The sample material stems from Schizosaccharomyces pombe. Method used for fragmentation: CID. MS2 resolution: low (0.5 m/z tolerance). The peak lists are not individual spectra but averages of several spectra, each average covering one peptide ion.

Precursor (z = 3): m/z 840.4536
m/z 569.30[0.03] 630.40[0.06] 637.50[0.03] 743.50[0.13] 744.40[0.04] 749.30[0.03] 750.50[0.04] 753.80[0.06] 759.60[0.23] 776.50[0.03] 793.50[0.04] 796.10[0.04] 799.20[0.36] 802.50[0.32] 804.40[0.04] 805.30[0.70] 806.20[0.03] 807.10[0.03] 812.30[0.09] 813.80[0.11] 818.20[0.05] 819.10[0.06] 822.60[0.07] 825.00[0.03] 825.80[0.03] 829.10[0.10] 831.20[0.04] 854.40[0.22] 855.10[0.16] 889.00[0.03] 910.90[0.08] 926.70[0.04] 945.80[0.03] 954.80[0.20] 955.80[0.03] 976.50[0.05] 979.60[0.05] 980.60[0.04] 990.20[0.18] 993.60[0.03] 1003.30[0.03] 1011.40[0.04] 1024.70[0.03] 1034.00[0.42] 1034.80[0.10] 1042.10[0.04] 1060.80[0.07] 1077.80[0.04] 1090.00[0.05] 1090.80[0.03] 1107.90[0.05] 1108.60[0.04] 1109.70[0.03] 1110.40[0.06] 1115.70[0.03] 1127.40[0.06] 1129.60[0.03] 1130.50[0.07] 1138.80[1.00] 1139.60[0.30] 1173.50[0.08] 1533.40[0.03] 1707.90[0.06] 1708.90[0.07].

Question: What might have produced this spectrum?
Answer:
* DKPISASIPQSSSIEHVLNILDR: 0.99

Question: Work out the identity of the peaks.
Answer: 630.40 -> y5, 743.50 -> y6, 979.60 -> y8, 1108.60 -> y9, 1707.90 -> y15, 854.40 -> y15^2, 910.90 -> y16^2, 954.80 -> y17^2, 990.20 -> y18^2, 1034.00 -> y19^2, 1090.00 -> y20^2, 1138.80 -> y21^2, 759.60 -> y21^3, 802.50 -> y22^3, 812.30 -> b8, 889.00 -> b17^2, 1115.70 -> b21^2, 1173.50 -> b22^2, 744.40 -> y6 13C, 980.60 -> y8 13C, 1109.70 -> y9 13C, 1708.90 -> y15 13C

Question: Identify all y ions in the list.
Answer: y5, y6, y8, y9, y15, y16, y17, y18, y19, y20, y21 and y22.

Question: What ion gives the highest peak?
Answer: m/z 1138.80 is assigned as y21^2, that is, the last 21 residues (PISASIPQSSSIEHVLNILDR), charge 2+.